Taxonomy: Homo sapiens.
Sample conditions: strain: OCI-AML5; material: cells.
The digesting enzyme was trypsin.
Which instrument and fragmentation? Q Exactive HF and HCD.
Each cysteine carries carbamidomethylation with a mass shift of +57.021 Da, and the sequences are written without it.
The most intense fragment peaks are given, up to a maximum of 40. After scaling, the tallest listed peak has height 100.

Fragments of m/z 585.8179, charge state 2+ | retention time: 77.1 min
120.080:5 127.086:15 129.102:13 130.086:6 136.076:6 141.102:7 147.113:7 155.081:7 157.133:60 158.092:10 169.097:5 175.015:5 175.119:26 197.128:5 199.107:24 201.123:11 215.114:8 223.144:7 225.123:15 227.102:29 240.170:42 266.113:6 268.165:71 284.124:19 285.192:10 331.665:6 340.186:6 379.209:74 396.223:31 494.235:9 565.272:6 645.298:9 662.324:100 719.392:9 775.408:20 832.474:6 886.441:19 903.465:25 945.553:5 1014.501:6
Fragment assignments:
| m/z | ion |
|---|---|
| 175.12 | y1 |
| 379.21 | y3 |
| 494.24 | y4 |
| 565.27 | y5 |
| 662.32 | y6 |
| 331.67 | y6^2+ |
| 775.41 | y7 |
| 903.47 | y8 |
| 268.17 | b2 |
| 396.22 | b3 |
| 158.09 | y1-NH3 |
| 215.11 | y2-NH3 |
| 645.30 | y6-NH3 |
| 886.44 | y8-NH3 |
| 1014.50 | y9-NH3 |
| 240.17 | a2 |
| 141.10 | int PA-CO |
| 169.10 | int PA |
| 284.12 | int PAD |
| 120.08 | Imm-F |
Ranked matches:
#1 (+26)-LQQLPADFGR, 90%
PTMs: an acetaldehyde adduct on the N-terminus; Calculated monoisotopic mass: 1169.6193 Da; Mass error: +1.7 ppm; Intensity explained: 66%; Bond coverage: 7 of 9; From protein: Leucine-rich repeat-containing protein 59 (LRRC59, Q96AG4); Neutral mass: 1169.621 Da